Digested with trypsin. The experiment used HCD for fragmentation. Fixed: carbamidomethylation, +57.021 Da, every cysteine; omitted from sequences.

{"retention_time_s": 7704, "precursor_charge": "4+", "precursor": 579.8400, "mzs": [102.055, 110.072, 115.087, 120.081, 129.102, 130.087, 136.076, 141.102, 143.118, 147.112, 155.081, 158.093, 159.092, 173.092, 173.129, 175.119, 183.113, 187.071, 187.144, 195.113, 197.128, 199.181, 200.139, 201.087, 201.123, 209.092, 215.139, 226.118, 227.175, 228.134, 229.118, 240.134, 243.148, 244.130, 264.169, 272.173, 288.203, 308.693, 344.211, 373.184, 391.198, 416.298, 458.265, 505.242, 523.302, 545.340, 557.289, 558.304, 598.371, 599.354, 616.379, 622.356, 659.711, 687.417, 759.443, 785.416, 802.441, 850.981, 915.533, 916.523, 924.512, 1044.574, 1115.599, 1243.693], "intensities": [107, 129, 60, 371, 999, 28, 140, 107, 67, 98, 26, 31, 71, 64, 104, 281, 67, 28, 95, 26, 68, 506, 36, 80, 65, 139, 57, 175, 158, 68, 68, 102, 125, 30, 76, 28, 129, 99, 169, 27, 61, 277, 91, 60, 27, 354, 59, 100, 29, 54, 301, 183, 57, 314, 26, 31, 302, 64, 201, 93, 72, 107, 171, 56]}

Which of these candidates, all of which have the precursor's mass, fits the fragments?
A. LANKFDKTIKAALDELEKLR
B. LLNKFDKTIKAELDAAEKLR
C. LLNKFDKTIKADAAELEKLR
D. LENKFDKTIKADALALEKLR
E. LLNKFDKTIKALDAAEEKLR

B = LLNKFDKTIKAELDAAEKLR.

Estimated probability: 0.99
Fragment assignments: 102.055 -> imm(E), 120.081 -> imm(F), 158.093 -> y1-NH3, 173.092 -> AE-CO internal, 175.119 -> y1, 187.071 -> DA internal, 187.144 -> TI-CO internal, 197.128 -> TI-H2O internal, 199.181 -> a2, 200.139 -> y3-NH3^2, 201.087 -> AE internal, 201.123 -> LD-CO internal, 215.139 -> TI internal, 227.175 -> b2, 228.134 -> LN internal, 229.118 -> LD internal, 244.130 -> DK internal, 264.169 -> y4-H2O^2, 288.203 -> y2, 308.693 -> b5^2, 344.211 -> y6^2, 391.198 -> KFD internal, 416.298 -> y3, 458.265 -> y8^2, 505.242 -> NKFD internal, 545.340 -> y4, 558.304 -> y10^2, 598.371 -> b5-H2O, 599.354 -> b5-NH3, 616.379 -> b5, 622.356 -> y11^2, 687.417 -> y6, 785.416 -> y7-NH3, 802.441 -> y7, 850.981 -> b15^2, 915.533 -> y8, 924.512 -> y16^2, 1044.574 -> y9, 1115.599 -> y10, 1243.693 -> y11